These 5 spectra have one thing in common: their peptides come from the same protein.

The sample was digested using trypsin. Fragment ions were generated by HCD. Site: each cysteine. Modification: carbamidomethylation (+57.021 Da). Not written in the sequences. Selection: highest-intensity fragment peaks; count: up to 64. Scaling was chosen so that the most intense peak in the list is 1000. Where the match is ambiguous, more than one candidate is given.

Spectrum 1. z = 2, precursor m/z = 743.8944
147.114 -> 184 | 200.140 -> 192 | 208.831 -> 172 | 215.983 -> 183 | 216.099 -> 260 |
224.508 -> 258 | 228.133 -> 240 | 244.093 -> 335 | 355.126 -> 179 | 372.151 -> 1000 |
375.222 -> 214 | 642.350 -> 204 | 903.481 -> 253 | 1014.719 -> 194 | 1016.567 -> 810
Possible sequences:
1. NEQVLTAEQVIDK | secure, 99%
Fragment annotation:
372.151 b3
1016.567 y9
244.093 b2
216.099 a2
903.481 y8
228.133 int(QV)
375.222 y3
200.140 int(QV-CO)
147.114 y1
355.126 b3-NH3

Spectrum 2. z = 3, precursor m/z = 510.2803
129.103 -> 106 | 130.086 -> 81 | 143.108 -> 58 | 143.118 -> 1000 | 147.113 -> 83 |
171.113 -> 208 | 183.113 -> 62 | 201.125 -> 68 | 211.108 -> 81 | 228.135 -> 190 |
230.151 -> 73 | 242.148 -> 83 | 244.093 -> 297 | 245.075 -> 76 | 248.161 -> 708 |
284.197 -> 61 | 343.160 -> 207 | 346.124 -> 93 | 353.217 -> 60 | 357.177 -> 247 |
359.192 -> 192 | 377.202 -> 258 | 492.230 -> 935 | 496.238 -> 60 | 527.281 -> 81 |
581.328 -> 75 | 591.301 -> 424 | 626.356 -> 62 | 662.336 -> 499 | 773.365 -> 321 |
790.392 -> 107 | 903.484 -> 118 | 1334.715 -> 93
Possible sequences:
1. GLLNEVLQAVN[Deamidated]ETK | secure, 99%
Fragment annotation:
143.118 a2
492.230 y4
248.161 y2
662.336 y6
591.301 y5
773.365 y7-NH3
244.093 int(NE)
377.202 y3
357.177 int(LNE)
171.113 b2
343.160 int(NEV)
359.192 y3-H2O
228.135 int(LN)
903.484 y8
790.392 y7
129.103 y1-H2O
346.124 int(N[Deamidated]ET)
147.113 y1
242.148 int(LQ)
130.086 y1-NH3
527.281 b5
245.075 int(N[Deamidated]E)
230.151 y2-H2O
626.356 b6
284.197 b3

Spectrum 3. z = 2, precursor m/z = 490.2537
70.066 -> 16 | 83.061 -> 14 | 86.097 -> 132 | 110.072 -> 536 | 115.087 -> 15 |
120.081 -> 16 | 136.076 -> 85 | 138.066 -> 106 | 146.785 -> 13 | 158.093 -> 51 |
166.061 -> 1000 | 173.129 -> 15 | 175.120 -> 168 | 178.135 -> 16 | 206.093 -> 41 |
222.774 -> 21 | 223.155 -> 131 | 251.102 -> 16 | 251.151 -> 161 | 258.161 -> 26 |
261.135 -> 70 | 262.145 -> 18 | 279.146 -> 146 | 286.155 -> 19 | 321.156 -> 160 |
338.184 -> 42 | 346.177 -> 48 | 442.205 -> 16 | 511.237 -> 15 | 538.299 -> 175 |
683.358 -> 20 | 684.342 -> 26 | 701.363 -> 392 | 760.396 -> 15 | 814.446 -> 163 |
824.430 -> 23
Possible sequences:
1. [Formyl]-HIYSIYR | probable, 90%
Fragment annotation:
166.061 b1
110.072 Imm-H
701.363 y5
538.299 y4
175.120 y1
814.446 y6
251.151 a2
321.156 y2-NH3
279.146 b2
86.097 Imm-L/I
138.066 a1
136.076 Imm-Y
261.135 b2-H2O
158.093 y1-NH3
338.184 y2
684.342 y5-NH3
683.358 y5-H2O
442.205 b3
251.102 int(YS)
511.237 b4-H2O

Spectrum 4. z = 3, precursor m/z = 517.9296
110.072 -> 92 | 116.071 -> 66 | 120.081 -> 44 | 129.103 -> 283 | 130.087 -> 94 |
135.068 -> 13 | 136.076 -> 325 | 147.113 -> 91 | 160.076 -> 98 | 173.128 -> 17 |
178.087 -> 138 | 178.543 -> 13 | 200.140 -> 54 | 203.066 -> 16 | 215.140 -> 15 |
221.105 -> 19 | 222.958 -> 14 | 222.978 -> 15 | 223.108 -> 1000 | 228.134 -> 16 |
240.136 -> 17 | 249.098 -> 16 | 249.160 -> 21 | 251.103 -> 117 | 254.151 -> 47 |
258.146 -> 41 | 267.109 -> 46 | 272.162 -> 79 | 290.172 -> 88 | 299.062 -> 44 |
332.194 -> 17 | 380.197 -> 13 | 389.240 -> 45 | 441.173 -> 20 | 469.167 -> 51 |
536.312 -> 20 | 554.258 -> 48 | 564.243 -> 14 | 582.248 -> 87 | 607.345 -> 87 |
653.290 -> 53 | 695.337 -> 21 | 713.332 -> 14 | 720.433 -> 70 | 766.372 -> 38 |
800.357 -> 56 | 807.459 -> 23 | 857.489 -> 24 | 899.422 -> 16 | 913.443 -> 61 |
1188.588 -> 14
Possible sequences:
1. SYLSDEHIAFVE[Methyl]K | probable, 90%
Fragment annotation:
223.108 a2
136.076 Imm-Y
129.103 y1-H2O
251.103 b2
130.087 y1-NH3
110.072 Imm-H
147.113 y1
290.172 y2
607.345 y5
272.162 y2-H2O
720.433 y6
469.167 int(SDEH)
267.109 int(EH)
389.240 y3
120.081 Imm-F
857.489 y7
536.312 y4
203.066 int(SD)
249.098 int(EH-H2O)
1188.588 y10

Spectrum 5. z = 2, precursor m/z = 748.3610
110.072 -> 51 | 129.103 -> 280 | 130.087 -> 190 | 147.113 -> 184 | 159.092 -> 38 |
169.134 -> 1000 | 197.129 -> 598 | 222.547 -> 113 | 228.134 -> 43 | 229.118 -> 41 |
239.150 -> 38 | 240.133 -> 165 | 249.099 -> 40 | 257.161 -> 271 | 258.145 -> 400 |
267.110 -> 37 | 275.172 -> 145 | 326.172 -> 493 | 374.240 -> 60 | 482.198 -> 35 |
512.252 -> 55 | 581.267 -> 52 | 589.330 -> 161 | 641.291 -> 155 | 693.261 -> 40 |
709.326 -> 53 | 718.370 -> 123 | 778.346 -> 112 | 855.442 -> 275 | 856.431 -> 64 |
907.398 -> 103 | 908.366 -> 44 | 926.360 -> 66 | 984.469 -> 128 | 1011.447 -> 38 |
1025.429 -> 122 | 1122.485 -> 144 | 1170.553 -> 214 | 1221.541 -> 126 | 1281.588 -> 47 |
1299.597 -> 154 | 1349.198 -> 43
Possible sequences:
1. PVEWEHESQVQK | secure, 99%
Fragment annotation:
169.134 a2
197.129 b2
326.172 b3
258.145 y2-NH3
129.103 y1-H2O
855.442 y7
257.161 y2-H2O
1170.553 y9
130.087 y1-NH3
147.113 y1
589.330 y5
641.291 b5
1299.597 y10
275.172 y2
1122.485 b9
984.469 y8
1221.541 b10
718.370 y6
778.346 b6
907.398 b7
374.240 y3
512.252 b4
110.072 Imm-H
1281.588 y10-H2O
228.134 int(QV)
229.118 int(VE)
249.099 int(EH-H2O)
159.092 Imm-W
267.110 int(EH)
482.198 int(HESQ)

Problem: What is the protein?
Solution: GTP pyrophosphokinase (relA, O54408).

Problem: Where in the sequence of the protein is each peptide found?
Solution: NEQVLTAEQVIDK (3-15), SYLSDEHIAFVEK (18-30), HIYSIYR (244-250), PVEWEHESQVQK (642-653), GLLNEVLQAVNETK (670-683).

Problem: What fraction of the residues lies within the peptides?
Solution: 59/734 residues (8%).